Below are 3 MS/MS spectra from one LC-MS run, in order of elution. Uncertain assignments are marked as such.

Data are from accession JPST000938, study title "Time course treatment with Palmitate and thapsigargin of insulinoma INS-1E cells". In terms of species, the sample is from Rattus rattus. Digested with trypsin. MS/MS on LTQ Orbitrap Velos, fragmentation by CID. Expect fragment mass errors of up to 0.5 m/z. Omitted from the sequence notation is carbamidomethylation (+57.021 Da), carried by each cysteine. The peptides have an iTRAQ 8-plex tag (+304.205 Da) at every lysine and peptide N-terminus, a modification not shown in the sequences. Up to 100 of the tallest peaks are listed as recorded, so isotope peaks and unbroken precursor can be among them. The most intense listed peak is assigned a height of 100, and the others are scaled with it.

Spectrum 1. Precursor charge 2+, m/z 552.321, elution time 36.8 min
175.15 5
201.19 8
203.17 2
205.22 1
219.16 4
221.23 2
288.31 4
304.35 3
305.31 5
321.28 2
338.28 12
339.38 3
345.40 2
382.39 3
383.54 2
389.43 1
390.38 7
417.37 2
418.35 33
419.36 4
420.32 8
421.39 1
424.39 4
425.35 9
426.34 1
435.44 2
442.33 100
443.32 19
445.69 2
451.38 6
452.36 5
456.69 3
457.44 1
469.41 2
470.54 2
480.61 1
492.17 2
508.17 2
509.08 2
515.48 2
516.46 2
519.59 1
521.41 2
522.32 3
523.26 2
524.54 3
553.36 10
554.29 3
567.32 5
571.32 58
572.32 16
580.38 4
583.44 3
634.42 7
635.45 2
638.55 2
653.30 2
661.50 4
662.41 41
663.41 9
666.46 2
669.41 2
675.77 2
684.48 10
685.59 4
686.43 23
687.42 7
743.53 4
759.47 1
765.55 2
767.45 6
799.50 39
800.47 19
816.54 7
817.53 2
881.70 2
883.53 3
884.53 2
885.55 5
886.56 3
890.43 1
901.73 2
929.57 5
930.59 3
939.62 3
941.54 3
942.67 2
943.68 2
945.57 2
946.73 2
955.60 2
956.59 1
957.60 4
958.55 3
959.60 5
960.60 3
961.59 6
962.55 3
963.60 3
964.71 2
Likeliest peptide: IDEPGLR (fairly confident)
Formula: C41[13C]7H82N13[15N]O15 | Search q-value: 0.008 | Precursor neutral mass: 1102.627 Da
Assignments: y1 at 175.15, y2 at 288.31, y3 at 345.40, a1 at 390.38, b1 at 418.35, b1 iso1 at 419.36, y4-NH3 at 425.35, y4-NH3 iso1 at 426.34, y4 at 442.33, y4 iso1 at 443.32, y5 at 571.32, y5 iso1 at 572.32, a3 at 634.42, b3 at 662.41, b3 iso1 at 663.41, y6-NH3 at 669.41, y6 at 686.43, y6 iso1 at 687.42, b5 at 816.54, b5 iso1 at 817.53, b6 at 929.57, b6 iso1 at 930.59

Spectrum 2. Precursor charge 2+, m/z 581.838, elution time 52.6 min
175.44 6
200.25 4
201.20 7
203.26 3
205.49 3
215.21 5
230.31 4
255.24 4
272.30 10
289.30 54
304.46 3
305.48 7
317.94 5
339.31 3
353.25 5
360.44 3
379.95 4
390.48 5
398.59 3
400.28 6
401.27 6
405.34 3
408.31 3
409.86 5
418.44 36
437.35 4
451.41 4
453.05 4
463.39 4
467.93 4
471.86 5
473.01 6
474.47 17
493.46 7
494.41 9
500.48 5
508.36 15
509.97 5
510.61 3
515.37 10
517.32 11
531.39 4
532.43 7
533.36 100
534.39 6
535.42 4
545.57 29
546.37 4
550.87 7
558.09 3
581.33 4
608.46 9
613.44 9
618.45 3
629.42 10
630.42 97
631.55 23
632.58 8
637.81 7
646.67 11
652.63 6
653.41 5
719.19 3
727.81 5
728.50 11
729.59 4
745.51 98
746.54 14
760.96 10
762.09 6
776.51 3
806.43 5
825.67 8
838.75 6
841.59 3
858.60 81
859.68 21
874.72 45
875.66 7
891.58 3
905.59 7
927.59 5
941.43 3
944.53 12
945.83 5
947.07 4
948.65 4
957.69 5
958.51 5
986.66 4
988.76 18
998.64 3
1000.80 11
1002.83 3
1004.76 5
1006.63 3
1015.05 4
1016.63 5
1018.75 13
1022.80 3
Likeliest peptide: IDIVENR (tentative); VELVENR (doubtful)
Another sequence also explains some of the peaks.
Precursor neutral mass: 1161.661 Da
Assignments (first sequence): y2-NH3 at 272.30, y2 at 289.30, a1 at 390.48, y3-H2O at 400.28, b1 or y3 at 418.44, b2-H2O at 515.37, y4 at 517.32, b2 at 533.36, b2 iso1 at 534.39, y5-NH3 at 613.44, a3 at 618.45, y5 at 630.42, y5 iso1 at 631.55, b3 at 646.67, y6-NH3 at 728.50, y6-NH3 iso1 at 729.59, y6 at 745.51, y6 iso1 at 746.54, b5 at 874.72, b5 iso1 at 875.66, b6 at 988.76

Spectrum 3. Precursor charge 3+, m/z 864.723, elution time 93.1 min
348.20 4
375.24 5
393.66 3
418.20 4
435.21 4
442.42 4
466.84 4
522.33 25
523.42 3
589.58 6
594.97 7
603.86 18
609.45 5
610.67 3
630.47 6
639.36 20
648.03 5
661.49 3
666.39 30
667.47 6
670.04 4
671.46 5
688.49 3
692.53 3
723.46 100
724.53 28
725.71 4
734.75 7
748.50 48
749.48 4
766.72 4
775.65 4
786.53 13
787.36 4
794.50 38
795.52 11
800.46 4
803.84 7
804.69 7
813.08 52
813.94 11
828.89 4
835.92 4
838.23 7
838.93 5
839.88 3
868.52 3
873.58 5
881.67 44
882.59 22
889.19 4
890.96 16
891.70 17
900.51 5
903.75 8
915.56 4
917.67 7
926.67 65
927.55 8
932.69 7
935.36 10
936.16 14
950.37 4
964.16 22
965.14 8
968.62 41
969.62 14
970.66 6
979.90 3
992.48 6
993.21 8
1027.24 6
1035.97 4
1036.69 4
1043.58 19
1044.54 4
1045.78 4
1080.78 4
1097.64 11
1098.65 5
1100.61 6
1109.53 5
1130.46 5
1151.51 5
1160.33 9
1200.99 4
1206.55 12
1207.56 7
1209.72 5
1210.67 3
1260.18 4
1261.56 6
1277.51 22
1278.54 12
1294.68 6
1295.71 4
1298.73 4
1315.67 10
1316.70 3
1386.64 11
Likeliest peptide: no confident match
Precursor neutral mass: 2591.147 Da